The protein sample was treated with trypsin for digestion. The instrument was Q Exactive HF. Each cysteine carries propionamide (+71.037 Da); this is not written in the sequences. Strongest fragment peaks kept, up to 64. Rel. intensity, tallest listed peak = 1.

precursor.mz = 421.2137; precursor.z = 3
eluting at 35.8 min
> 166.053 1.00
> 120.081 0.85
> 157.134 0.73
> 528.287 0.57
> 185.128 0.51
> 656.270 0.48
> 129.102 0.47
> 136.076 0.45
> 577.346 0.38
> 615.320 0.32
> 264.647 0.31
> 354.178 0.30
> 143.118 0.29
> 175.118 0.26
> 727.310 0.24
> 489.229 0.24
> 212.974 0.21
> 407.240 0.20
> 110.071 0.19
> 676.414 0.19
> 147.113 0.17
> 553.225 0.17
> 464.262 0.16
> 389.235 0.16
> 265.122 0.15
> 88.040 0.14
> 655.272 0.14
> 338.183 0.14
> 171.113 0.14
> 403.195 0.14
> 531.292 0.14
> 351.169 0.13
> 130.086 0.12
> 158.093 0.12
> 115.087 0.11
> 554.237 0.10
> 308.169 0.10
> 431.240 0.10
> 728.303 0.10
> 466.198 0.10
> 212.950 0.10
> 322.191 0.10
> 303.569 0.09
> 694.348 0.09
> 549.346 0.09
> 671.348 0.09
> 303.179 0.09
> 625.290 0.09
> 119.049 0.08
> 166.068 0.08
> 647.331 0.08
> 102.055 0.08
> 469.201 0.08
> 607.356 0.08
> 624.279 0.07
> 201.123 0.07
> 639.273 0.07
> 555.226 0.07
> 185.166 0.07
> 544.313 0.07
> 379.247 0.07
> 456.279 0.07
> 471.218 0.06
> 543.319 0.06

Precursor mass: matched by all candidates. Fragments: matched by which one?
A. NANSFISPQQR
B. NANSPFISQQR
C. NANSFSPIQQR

Option A: NANSFISPQQR. In terms of matched b and y ions, the counts are 7 for A, 3 for B and 4 for C.

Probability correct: 99%
Matched peaks:
Imm-F 120.081
y4 528.287
y5 615.320
y4²⁺ 264.647
int. PQQ 354.178
y1 175.118
a2 158.093
y5²⁺ 308.169
y3 431.240
y2 303.179